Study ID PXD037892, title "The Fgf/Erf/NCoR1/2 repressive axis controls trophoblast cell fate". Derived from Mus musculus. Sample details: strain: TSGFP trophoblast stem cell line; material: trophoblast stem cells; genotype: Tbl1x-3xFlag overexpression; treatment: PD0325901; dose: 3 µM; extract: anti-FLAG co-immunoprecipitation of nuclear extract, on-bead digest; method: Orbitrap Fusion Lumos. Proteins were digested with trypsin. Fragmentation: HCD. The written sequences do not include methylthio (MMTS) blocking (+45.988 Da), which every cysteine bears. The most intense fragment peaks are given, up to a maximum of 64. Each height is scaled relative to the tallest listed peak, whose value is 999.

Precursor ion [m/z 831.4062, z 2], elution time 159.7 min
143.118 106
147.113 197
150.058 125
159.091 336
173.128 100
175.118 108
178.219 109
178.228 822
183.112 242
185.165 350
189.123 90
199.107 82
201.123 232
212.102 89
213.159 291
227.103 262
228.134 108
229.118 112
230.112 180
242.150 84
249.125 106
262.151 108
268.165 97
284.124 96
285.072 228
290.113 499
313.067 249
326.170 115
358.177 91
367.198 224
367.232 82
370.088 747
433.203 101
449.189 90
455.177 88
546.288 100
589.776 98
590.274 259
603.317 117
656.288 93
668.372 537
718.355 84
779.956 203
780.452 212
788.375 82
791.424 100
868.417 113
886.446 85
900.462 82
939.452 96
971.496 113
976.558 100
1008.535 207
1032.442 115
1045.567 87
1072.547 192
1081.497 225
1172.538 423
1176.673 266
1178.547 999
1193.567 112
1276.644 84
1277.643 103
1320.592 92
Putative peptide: [Gln->pyro-Glu]-QTVMFTATMPPAVER
P(correct): 90%
Also possible: none
Monoisotopic mass: 1660.7953 Da
Mass error: +1.5 ppm
Intensity explained: 8%
Source protein: Probable ATP-dependent RNA helicase DDX23 (Ddx23, D3Z0M9)
Position in protein: 600-614
Species: Mus musculus
Matched peaks:
175.118,y1
668.372,y6
900.462,y8
971.496,y9
1072.547,y10